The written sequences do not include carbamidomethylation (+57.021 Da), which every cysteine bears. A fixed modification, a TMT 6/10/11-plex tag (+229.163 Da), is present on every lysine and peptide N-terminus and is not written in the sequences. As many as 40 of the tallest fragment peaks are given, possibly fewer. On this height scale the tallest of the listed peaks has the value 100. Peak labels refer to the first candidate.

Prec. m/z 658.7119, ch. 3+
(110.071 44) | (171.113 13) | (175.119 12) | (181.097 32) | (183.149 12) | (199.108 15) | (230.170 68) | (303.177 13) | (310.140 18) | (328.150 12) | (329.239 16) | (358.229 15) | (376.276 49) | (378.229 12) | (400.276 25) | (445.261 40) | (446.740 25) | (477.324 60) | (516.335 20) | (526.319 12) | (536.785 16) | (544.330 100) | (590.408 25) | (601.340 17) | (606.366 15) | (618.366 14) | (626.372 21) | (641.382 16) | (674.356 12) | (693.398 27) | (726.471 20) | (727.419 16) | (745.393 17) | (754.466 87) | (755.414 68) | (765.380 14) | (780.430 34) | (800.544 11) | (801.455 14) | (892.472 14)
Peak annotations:
171.113 internal-PT-CO
181.097 internal-PT-H2O
199.108 internal-PT
230.170 intact tag
310.140 internal-PTE-H2O
328.150 internal-PTE
358.229 b1
376.276 y1
445.261 b2
477.324 y2
516.335 a3
526.319 b3-H2O
544.330 b3
606.366 y3
641.382 b4
693.398 y4
726.471 a5
754.466 b5
780.430 y5
Match: QSVPLPTELSSETK
Match probability: 99%
Other contenders: nothing close
Modifications: only the fixed ones | Molecular formula: C81[13C]8H150N18[15N]2O29 | Calculated mass: 1973.1087 Da | Precursor mass error: +2.6 ppm | Share of listed intensity explained: 61% | Backbone bonds with an ion: 10 of 13 | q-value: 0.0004 | Neutral mass: 1973.114 Da | Order not fixed by the main ion series: P6-L9

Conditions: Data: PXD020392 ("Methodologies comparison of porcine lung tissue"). Taxonomy: Sus scrofa domesticus. Experimental condition: material: lung tissue; tmt mix: control and hydrogen sulfide inhalation lung samples; fraction: fraction 4. The proteins had been digested by trypsin. Instrument = Orbitrap Fusion Lumos; fragmentation = HCD.